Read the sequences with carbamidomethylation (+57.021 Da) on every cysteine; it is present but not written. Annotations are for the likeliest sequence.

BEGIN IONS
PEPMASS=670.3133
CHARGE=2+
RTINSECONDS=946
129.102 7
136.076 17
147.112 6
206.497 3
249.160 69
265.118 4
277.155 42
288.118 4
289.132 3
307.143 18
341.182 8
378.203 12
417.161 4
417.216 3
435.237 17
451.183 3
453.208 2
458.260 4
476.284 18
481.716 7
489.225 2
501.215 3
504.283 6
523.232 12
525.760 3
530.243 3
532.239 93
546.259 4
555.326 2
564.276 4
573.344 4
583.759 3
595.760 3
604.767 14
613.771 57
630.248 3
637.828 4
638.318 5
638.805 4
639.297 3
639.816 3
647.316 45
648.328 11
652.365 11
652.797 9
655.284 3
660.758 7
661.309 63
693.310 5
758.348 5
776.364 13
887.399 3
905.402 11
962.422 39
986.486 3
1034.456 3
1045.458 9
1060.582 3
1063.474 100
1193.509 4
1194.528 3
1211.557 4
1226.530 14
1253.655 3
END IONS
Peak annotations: 147.11 (y1+); 307.14 (y2+); 435.24 (y3+); 647.32 (y5+); 776.36 (y6+); 453.21 (y7++); 962.42 (y8+); 481.72 (y8++); 1063.47 (y9+); 532.24 (y9++); 1226.53 (y10+); 613.77 (y10++); 277.16 (b2+); 378.20 (b3+); 693.31 (b6+); 905.40 (b8+); 1193.51 (b10+); 129.10 (y1-H2O+); 289.13 (y2-H2O+); 758.35 (y6-H2O+); 887.40 (y7-H2O+); 1045.46 (y9-H2O+); 523.23 (y9-H2O++); 604.77 (y10-H2O++); 417.22 (b4-H2O+); 546.26 (b5-H2O+); 249.16 (a2+); 661.31 (precursor-H2O++); 265.12 (int(YT)); 288.12 (int(TGE)); 341.18 (int(PDK)); 417.16 (int(TGEE)); 451.18 (int(YTGE)); 501.22 (int(PDKC)); 136.08 (imm. Y)
Possible identities: {"IYTGEEPDKCK": "very high, 99%"}
Explained intensity: 84% | Bond coverage: 9 of 10 | Order taken from the database: P7-D8

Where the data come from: Sample conditions: run type: standard. Fragmented by HCD. No biological sample was used; the peptides were synthesised.